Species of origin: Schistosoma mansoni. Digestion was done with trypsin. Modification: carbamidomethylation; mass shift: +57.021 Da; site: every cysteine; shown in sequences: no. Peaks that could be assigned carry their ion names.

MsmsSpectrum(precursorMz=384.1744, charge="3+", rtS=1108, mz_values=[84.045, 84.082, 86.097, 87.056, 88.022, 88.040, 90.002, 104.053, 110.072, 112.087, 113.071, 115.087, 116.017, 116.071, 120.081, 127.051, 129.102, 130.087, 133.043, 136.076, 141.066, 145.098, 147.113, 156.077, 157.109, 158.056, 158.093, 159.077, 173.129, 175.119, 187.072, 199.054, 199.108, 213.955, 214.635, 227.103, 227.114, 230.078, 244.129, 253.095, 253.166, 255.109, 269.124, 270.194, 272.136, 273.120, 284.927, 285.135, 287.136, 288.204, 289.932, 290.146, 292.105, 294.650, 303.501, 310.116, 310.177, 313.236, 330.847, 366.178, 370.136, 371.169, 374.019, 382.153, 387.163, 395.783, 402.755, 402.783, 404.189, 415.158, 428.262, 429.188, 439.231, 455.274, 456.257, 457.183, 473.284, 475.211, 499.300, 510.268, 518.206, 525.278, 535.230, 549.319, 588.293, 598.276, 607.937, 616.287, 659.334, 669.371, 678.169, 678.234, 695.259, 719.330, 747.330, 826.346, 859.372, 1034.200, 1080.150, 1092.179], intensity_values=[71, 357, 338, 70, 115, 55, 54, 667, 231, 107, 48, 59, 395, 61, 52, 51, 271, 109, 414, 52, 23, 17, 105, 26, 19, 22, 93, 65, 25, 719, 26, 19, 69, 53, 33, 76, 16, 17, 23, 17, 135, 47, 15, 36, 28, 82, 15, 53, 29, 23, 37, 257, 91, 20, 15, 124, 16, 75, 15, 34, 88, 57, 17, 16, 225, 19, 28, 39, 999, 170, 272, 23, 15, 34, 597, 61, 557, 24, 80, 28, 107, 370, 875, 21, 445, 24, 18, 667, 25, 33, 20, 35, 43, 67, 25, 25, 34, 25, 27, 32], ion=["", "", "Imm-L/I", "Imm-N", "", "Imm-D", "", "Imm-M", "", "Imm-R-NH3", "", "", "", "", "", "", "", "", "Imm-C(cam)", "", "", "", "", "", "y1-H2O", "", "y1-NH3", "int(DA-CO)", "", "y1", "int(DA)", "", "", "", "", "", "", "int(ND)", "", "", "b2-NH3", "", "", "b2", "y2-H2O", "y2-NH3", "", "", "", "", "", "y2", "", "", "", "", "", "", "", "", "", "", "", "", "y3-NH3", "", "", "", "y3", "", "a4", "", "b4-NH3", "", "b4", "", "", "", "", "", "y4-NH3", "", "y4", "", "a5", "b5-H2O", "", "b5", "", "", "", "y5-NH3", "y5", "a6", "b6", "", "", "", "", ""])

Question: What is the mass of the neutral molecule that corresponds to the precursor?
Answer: Subtract 1.00728 from the m/z and multiply the result by 3: 1149.501 Da.

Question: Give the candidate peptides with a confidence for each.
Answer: LRDACMNDR
Probability: 0.99